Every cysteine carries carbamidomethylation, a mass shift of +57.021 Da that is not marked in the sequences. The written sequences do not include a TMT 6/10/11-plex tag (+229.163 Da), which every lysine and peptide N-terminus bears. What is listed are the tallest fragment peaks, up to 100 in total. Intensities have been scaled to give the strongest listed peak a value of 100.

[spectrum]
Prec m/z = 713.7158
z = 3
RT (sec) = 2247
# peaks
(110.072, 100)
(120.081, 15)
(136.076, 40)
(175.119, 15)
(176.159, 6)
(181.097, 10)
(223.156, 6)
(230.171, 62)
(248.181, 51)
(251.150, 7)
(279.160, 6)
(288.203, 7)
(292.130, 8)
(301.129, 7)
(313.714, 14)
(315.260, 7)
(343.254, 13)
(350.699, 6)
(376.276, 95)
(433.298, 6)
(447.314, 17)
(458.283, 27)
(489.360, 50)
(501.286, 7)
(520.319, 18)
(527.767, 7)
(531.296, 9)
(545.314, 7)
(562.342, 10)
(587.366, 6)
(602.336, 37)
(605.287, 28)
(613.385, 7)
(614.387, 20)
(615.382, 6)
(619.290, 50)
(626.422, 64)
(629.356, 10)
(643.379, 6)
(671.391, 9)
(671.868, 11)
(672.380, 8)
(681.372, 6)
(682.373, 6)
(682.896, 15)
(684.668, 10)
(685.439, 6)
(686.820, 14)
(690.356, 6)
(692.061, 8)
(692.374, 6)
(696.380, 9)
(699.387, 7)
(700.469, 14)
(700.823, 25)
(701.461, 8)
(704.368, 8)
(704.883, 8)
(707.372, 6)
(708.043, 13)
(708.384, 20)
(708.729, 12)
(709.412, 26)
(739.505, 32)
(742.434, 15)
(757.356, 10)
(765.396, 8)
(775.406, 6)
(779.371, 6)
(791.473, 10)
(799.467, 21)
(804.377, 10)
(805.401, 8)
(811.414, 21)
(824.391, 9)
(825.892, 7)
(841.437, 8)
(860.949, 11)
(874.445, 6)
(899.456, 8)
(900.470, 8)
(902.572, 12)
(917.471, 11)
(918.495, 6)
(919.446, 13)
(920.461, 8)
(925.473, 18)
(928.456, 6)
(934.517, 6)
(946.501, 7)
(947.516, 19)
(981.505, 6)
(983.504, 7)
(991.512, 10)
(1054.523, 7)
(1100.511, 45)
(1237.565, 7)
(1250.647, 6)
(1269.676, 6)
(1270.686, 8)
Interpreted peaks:
ion	m/z
immonium H	110.072
immonium Y	136.076
IH-CO internal	223.156
cleaved tag	230.171
IH internal	251.150
HY internal	301.129
y3++	313.714
a1	315.260
b1	343.254
y1	376.276
b2	458.283
y2	489.360
y6++	520.319
b3	545.314
b9++	619.290
y3	626.422
b4-H2O	690.356
b10++	700.823
y10-H2O++	707.372
parent-NH3+++	708.043
b4	708.384
y4	739.505
b11++	757.356
b5	765.396
b12++	825.892
y12++	841.437
a6	900.470
y5	902.572
b6	928.456
b8	1100.511
b9	1237.565
Candidates, best first:
* IN(deam)SYGYGDHYIHIK | 0.99
Modified residues: deamidation on N2 | Calculated monoisotopic mass: 2138.1202 Da | Precursor error: +2.5 ppm | Bonds covered: 12 of 13 | Precursor neutral mass: 2138.126 Da

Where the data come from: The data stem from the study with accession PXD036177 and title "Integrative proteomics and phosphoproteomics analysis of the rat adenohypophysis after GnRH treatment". The sample was obtained from Rattus norvegicus. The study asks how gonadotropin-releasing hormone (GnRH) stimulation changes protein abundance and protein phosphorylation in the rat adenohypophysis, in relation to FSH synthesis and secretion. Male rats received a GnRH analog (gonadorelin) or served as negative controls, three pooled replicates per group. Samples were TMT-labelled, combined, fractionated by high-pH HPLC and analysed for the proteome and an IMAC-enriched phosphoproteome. The sample: material: adenohypophysis; multiplexed conditions: negative control and GnRH (gonadorelin) treated. Enzyme used for proteolysis: trypsin. Data were collected with HCD fragmentation on Q Exactive HF.